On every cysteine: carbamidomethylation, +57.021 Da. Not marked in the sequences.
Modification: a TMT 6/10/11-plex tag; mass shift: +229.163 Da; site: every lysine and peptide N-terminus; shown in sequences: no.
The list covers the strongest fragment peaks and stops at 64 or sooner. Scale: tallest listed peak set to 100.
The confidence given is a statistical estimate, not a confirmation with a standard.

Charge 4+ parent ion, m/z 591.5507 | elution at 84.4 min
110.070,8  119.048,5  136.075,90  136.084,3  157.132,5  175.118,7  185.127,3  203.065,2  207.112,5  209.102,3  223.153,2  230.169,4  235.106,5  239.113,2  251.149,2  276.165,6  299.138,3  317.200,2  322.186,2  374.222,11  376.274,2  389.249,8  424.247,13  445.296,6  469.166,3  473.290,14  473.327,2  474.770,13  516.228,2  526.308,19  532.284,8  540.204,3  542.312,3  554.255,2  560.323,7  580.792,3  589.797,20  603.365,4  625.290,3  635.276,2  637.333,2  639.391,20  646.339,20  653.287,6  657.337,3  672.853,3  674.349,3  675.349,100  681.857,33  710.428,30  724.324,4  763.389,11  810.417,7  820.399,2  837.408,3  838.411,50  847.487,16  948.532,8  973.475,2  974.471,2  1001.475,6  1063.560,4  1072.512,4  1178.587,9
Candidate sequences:
1. SGVSDYYALDDTHALHITR	0.99
PTMs: only the fixed ones
Elemental formula: C101[13C]4H160N27[15N]O34
Theoretical neutral mass: 2362.1756 Da
Precursor error: -0.8 ppm
Matched intensity: 93%
Bonds covered: 18 of 18
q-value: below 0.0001
Protein: methylcrotonoyl-CoA carboxylase (MCCC2, A0ABI8ABF5)
Observed mass: 2362.174 Da
Order not fixed by the main ion series: none
Assigned peaks: y1 +R = 175.118, y2 +T = 276.165, y3 +I = 389.249, y4 +H = 526.308, y5 +L = 639.391, y6 +A = 710.428, y7 +H = 847.487, y7++ = 424.247, y8 +T = 948.532, y8++ = 474.770, y9 +D = 1063.560, y9++ = 532.284, y10 +D = 1178.587, y10++ = 589.797, y11++ +L = 646.339, y12++ +A = 681.857, y13++ +Y = 763.389, b1 +S = 317.200, b2 +G = 374.222, b3 +V = 473.290, b4 +S = 560.323, b5 +D = 675.349, b6 +Y = 838.411, b7 +Y = 1001.475, b8 +A = 1072.512, y10-H2O++ = 580.792, y11-H2O++ = 637.333, y12-H2O++ = 672.853, b4-H2O = 542.312, b5-H2O = 657.337, b6-H2O = 820.399, a3 = 445.296, a6 = 810.417, a7 = 973.475, int AL-CO = 157.132, int AL = 185.127, int SD = 203.065, int YA-CO = 207.112, int HA = 209.102, int LH-CO = 223.153, int YA = 235.106, int TH = 239.113, int LH = 251.149, int HAL = 322.186, int DDTH = 469.166, imm. H = 110.070, imm. Y = 136.075, whole tag = 230.169

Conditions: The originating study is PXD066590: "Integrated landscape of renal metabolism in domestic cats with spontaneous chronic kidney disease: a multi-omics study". Sampled organism(s): Felis catus. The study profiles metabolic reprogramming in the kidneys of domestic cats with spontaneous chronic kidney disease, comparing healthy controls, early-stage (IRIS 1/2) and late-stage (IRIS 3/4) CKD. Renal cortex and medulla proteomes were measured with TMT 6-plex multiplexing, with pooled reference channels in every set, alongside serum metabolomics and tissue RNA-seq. Sample conditions: material: kidney cortex. The protease used was trypsin. Instrument | Orbitrap Fusion Lumos.